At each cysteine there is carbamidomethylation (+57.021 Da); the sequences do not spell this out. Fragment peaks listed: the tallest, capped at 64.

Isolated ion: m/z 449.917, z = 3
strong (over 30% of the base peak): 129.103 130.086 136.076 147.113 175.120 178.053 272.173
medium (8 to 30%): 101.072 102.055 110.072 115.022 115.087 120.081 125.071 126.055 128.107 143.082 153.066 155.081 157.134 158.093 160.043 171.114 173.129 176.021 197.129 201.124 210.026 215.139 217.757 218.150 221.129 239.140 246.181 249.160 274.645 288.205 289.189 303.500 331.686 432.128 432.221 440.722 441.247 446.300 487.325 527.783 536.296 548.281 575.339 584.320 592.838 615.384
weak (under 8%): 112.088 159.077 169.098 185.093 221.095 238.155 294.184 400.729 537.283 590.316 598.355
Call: YLRDPQEVTVK (99%)
Molecular formula: C60H98N16O19; Calculated mass: 1346.7194 Da; Backbone bonds with an ion: 7 of 10; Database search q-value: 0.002; Source protein: DEAD/DEAH box helicase (KB449_31575, A0ABT6TRN9); Position in protein: 197-207
Peak annotations: 136.076 [immonium Y], 129.103 [y1-H2O+], 147.113 [y1+], 130.086 [y1-NH3+], 102.055 [immonium E], 592.838 [y10++], 548.281 [b4+], 536.296 [y9++], 575.339 [y5+], 249.160 [a2+], 584.320 [y10-NH3++], 215.139 [y4-NH3++], 101.072 [immonium Q], 246.181 [y2+], 274.645 [b4++], 446.300 [y4+], 527.783 [y9-NH3++], 112.088 [immonium R-NH3], 400.729 [y7++]

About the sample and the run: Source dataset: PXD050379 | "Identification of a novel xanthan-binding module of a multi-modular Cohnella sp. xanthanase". The sample under study is from Cohnella sp. The sample: strain: 56 VKM B-36720; genome: JAZDQE000000000; material: culture supernatant (secretome); extract: in-gel tryptic digest. Proteins were digested with trypsin. The instrument was Q Exactive HF, and the fragmentation method was HCD.